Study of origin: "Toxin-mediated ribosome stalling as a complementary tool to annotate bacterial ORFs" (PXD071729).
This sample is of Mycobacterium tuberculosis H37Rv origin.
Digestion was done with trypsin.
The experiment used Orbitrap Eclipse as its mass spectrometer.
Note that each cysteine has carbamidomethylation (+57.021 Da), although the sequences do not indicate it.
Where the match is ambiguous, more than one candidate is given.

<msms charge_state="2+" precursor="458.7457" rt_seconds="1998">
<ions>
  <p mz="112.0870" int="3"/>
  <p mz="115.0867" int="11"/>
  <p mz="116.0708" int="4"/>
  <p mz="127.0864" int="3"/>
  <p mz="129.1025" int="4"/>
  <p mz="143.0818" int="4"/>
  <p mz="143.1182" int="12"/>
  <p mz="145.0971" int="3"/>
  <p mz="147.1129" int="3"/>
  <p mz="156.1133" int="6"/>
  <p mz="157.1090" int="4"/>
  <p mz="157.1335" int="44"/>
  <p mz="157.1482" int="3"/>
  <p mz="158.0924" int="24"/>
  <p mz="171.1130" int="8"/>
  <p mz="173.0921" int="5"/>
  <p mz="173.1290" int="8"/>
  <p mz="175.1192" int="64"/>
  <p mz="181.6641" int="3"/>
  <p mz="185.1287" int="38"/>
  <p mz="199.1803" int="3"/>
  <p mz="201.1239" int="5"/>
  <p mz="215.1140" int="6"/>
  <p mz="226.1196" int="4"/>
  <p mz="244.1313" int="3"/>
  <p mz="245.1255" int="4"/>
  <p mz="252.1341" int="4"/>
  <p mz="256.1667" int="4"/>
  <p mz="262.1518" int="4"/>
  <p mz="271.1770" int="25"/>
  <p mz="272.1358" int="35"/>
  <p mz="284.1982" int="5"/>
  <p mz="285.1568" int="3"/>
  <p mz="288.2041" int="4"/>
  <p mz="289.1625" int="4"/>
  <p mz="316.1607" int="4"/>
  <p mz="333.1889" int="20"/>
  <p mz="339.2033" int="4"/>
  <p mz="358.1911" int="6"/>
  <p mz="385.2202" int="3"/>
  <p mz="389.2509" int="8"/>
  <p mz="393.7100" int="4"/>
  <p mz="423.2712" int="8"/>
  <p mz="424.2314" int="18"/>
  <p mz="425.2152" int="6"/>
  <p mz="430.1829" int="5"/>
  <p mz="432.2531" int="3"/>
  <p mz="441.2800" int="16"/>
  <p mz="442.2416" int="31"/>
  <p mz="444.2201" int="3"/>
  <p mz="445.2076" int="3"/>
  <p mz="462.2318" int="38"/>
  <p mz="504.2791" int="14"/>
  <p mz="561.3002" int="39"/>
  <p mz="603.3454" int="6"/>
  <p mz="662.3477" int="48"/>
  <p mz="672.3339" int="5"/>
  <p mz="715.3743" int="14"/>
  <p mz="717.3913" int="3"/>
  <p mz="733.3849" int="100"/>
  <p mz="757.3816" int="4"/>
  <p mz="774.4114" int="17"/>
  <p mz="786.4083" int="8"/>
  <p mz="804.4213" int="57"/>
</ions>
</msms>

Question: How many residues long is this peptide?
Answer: The peptide has 9 residues.

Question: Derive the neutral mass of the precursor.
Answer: Take the m/z, subtract 1.00728, multiply what remains by 2, and you get 915.477 Da.

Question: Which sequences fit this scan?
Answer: AAGNVDTLR (0.99)

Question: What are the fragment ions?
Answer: 175.1192 -> y1; 271.1770 -> y2-17; 158.0924 -> y1-17; 774.4114 -> y7; 504.2791 -> y4; 115.0867 -> a2; 389.2509 -> y3; 603.3454 -> y5; 143.0818 -> b2; 157.1090 -> y1-18; 757.3816 -> y7-17; 288.2041 -> y2; 244.1313 -> y4-17^2; 717.3913 -> y6; 112.0870 -> imm(R-17)
Probably mixed in: LAATVEASR, charge 2, m/z 459.26; its peaks: 185.1287 -> b2; 256.1667 -> b3; 262.1518 -> y2; 333.1889 -> y3; 462.2318 -> y4; 561.3002 -> y5; 662.3477 -> y6; 733.3849 -> y7; 804.4213 -> y8